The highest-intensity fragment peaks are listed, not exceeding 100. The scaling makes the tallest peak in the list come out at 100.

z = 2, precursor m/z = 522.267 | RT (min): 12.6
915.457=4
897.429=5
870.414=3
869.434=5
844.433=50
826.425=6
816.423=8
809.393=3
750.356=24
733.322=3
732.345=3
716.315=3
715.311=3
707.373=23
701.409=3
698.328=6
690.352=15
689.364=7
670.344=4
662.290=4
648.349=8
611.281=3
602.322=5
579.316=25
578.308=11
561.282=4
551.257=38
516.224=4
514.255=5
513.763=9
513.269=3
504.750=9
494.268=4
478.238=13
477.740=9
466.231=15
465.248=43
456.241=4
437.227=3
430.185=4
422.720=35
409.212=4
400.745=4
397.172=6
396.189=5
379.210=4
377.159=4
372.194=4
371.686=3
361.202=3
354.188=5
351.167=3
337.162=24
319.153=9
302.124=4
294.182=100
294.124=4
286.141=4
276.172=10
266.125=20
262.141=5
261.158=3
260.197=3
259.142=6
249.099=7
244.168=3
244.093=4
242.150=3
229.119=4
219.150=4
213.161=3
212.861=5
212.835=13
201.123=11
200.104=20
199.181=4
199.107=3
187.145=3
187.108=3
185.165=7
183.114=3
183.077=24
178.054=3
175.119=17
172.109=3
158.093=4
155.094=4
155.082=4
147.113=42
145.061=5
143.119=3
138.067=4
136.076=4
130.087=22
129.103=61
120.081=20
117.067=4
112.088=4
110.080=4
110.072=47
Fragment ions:
mz,ion
147.113,y1 +K
294.182,y2 +F
409.212,y3 +D
466.231,y4 +G
579.316,y5 +L
707.373,y6 +Q
354.188,y6^2+
844.433,y7 +H
422.720,y7^2+
200.104,b2 +AQ
337.162,b3 +H
578.308,b5 +QL
750.356,b7 +GD
897.429,b8 +F
129.103,y1-18
130.087,y1-17
276.172,y2-18
689.364,y6-18
690.352,y6-17
826.425,y7-18
477.740,y8-18^2+
478.238,y8-17^2+
183.077,b2-17
319.153,b3-18
561.282,b5-17
732.345,b7-18
733.322,b7-17
172.109,a2
869.434,a8
513.269,precursor-18^2+
242.150,int QL
266.125,int QH
286.141,int LGD
379.210,int HQL
110.072,immonium H
120.081,immonium F
ID: AQHQLGDFK (confident)
Mods: none | Calculated mass: 1042.5196 Da | Matched intensity: 65% | Backbone bonds with an ion: 7 of 8

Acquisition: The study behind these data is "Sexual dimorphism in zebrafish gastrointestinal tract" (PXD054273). Biological source: Danio rerio. Proteins were digested with trypsin. Setup: Q Exactive HF, HCD.